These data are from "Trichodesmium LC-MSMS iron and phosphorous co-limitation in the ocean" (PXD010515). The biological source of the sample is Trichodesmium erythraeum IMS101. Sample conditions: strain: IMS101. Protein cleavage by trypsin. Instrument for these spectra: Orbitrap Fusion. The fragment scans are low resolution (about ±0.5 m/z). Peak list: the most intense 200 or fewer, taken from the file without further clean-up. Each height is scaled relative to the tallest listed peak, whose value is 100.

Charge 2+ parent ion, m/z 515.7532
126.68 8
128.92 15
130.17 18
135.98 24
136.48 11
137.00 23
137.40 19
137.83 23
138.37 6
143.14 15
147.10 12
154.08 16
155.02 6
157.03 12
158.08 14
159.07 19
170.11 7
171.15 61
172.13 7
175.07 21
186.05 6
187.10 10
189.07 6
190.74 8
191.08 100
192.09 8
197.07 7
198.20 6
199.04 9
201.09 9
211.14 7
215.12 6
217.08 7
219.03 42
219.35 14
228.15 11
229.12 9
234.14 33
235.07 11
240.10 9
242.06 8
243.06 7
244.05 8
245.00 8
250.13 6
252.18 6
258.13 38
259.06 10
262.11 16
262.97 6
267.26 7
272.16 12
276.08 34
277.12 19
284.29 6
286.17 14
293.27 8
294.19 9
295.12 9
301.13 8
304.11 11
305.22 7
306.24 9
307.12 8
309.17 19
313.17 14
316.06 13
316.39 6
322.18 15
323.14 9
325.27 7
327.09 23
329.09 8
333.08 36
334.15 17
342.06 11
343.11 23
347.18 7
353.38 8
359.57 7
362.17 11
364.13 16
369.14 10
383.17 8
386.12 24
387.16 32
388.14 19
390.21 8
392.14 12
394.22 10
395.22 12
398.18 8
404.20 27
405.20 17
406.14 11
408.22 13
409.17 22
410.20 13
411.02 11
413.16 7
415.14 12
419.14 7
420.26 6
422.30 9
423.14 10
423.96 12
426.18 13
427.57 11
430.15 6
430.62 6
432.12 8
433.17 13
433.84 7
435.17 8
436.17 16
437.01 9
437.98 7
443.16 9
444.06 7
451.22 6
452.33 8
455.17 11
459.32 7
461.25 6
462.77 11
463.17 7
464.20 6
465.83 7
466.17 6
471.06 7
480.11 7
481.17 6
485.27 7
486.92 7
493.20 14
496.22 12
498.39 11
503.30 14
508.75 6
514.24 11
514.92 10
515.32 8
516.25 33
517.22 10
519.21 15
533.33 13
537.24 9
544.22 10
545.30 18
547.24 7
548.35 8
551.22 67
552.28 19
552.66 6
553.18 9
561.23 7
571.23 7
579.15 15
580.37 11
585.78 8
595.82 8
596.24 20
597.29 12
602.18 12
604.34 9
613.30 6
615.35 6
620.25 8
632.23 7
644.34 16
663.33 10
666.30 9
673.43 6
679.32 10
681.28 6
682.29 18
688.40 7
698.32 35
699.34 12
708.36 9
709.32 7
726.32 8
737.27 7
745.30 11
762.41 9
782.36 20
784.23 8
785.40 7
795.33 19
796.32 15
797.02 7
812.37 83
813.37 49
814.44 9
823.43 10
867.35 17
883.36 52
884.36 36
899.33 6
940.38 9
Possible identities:
- FANFFQEK | 99%
Modified residues: none | Molecular formula: C50H67N11O13 | Theoretical neutral mass: 1029.4920 Da | Mass error: -0.1 ppm | Intensity explained: 26% | Bond coverage: 7 of 7 | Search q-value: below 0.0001 | Precursor neutral mass: 1029.492 Da
Assignments: 147.10 (y1), 191.08 (a2), 201.09 (b2-H2O), 219.03 (b2), 258.13 (y2-H2O), 276.08 (y2), 316.06 (b3-NH3), 333.08 (b3), 387.16 (y3-NH3), 404.20 (y3), 463.17 (b4-NH3), 480.11 (b4), 551.22 (y4), 552.28 (y4 13C), 681.28 (y5-NH3), 698.32 (y5), 699.34 (y5 13C), 737.27 (b6-H2O), 812.37 (y6), 813.37 (y6 13C), 867.35 (b7-NH3), 883.36 (y7)